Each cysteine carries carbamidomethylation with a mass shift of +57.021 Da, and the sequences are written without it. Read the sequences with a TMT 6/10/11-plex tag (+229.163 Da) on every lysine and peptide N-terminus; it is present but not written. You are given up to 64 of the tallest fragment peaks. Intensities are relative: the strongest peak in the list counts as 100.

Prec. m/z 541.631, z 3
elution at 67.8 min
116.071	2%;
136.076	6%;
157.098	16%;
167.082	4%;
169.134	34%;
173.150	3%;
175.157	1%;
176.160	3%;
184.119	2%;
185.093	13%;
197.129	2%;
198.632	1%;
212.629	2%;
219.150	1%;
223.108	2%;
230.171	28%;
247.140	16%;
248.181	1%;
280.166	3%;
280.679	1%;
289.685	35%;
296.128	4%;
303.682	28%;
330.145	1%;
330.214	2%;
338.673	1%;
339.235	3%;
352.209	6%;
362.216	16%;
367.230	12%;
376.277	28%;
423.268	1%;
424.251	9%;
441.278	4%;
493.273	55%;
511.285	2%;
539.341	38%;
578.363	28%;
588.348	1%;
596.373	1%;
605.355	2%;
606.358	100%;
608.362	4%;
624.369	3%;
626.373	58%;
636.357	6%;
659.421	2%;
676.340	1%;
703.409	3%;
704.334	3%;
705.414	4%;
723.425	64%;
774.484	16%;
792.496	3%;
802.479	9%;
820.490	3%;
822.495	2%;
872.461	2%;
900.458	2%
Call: HGS[+79.9663]LPVPSYK
Est. probability: 0.99
Competing matches: none
Formula: C66[13C]8H118N15[15N]2O21P | Backbone bonds with an ion: 9 of 9 | Taxon: Mus musculus | Observed mass: 1621.871 Da | Order not fixed by the main ion series: none
Assigned peaks: {"immonium Y": 136.076, "int(PS-CO)": 157.098, "int(PS-H2O)": 167.082, "int(PV-CO)": 169.134, "b1++": 184.119, "int(PS)": 185.093, "int(PV)": 197.129, "b2++": 212.629, "tag ion": 230.171, "b3-H3PO4++": 247.140, "b3++": 296.128, "b4-H3PO4++": 303.682, "a1": 339.235, "b5-H3PO4++": 352.209, "y4++": 362.216, "b1": 367.230, "y1": 376.277, "b2": 424.251, "b3-H3PO4": 493.273, "y2": 539.341, "b4-H3PO4": 606.358, "y3-H2O": 608.362, "y3": 626.373, "a4": 676.340, "b5-H3PO4": 703.409, "b4": 704.334, "y4-H2O": 705.414, "y4": 723.425, "b6-H3PO4": 802.479, "y5": 822.495, "a6": 872.461, "b6": 900.458}

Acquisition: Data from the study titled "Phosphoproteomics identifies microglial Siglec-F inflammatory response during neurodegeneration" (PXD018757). Organism of origin: Mus musculus. Sample conditions: method: TMT labelled, phosphopeptide enrichment, LC-MS/MS. Cleaved with trypsin. Method used for fragmentation: HCD.